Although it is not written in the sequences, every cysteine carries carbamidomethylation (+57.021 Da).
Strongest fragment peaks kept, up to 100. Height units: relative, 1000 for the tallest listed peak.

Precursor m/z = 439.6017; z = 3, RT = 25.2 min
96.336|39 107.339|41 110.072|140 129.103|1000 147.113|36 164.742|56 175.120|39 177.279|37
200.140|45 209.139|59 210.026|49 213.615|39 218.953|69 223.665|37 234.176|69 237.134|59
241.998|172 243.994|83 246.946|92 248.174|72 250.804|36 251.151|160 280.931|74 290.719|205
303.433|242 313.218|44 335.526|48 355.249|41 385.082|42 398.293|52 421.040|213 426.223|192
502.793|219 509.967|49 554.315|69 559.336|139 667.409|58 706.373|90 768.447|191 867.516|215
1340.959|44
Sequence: AKLHVTLKHNR, confident, 99%
Chemical formula: C58H101N21O14
Theoretical neutral mass: 1315.7837 Da
Precursor mass error: -0.3 ppm
Bonds covered: 8 of 10
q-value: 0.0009
From protein: Large ribosomal subunit protein uL13 (Dvir\GJ11043, B4M520)
Protein positions: 164-174
Taxon: Drosophila virilis
Measured neutral mass: 1315.783 Da
Stretches of unproven order: A1-K2, H9-N10
Matched peaks:
ion	m/z
y1	175.120
y3	426.223
y3++	213.615
y4	554.315
y5	667.409
y6	768.447
y7	867.516
y8++	502.793
y9++	559.336
b2	200.140
Imm-H	110.072

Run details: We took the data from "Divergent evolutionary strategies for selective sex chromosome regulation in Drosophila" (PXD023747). The sample originates from Drosophila virilis. Proteolysis was carried out with trypsin. The mass spectrometer used was Q Exactive HF, with HCD as the fragmentation method.